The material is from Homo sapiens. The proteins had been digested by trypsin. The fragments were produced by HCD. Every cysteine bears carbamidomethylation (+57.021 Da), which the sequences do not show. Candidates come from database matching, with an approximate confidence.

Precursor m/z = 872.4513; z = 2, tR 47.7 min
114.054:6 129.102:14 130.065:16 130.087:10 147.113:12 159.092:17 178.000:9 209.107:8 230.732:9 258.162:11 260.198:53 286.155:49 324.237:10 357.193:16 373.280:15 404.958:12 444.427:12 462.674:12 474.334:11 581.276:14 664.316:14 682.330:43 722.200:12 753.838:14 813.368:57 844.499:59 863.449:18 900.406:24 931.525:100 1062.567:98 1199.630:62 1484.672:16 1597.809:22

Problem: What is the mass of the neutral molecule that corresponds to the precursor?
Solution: The calculation (m/z − 1.00728) × 2 returns 1742.888 Da.

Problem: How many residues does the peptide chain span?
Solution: 15 residues.

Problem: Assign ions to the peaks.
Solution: [(147.113, "y(1) +K"), (260.198, "y(2) +L"), (373.280, "y(3) +L"), (474.334, "y(4) +T"), (844.499, "y(7) +PSW"), (931.525, "y(8) +S"), (1062.567, "y(9) +M"), (1199.630, "y(10) +H"), (286.155, "b(2) +VW"), (357.193, "b(3) +A"), (682.330, "b(6) +STH"), (813.368, "b(7) +M"), (900.406, "b(8) +S"), (129.102, "y(1)-H2O"), (130.087, "y(1)-NH3"), (664.316, "b(6)-H2O"), (258.162, "a(2)"), (863.449, "prec-H2O²⁺"), (159.092, "W immonium")]

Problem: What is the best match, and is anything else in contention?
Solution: VWASTHMSPSWTLLK
Assignment confidence: firm